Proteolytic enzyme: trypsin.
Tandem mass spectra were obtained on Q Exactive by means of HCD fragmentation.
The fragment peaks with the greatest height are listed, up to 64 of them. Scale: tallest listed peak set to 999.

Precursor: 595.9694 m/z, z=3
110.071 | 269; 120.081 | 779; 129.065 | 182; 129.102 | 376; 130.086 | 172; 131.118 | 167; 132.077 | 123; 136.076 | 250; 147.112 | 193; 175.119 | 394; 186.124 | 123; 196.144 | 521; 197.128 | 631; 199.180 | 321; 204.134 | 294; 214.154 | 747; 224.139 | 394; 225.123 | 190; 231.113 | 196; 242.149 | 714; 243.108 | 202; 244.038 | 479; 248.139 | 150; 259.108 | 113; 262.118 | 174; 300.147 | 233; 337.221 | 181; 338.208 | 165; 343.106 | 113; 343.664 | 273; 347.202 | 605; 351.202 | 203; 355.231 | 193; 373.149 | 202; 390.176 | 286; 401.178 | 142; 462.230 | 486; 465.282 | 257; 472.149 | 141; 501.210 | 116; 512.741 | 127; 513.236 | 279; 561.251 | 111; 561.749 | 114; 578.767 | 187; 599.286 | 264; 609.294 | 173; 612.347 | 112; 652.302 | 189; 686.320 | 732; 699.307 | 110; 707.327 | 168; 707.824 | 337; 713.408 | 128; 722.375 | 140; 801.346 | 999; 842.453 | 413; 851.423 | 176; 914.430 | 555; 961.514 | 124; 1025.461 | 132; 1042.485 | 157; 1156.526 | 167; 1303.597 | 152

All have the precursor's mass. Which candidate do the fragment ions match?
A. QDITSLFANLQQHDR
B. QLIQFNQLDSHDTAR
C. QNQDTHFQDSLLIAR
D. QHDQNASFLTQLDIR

Choice B, QLIQFNQLDSHDTAR.

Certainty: confident
Fragment assignments: imm. H 110.071 | imm. F 120.081 | y1 175.119 | a2 214.154 | b2-H2O 224.139 | b2-NH3 225.123 | b2 242.149 | int(NQ) 243.108 | int(FN) 262.118 | y5²⁺ 300.147 | b3-H2O 337.221 | b3-NH3 338.208 | y6²⁺ 343.664 | y3 347.202 | b3 355.231 | int(QFN) 390.176 | y7²⁺ 401.178 | y4 462.230 | b4-H2O 465.282 | y9-H2O²⁺ 512.741 | y9-NH3²⁺ 513.236 | y10²⁺ 578.767 | y5 599.286 | b5-H2O 612.347 | y11²⁺ 652.302 | y6 686.320 | y12-H2O²⁺ 707.327 | y12-NH3²⁺ 707.824 | y7 801.346 | y8 914.430 | y9-NH3 1025.461 | y9 1042.485 | y10 1156.526 | y11 1303.597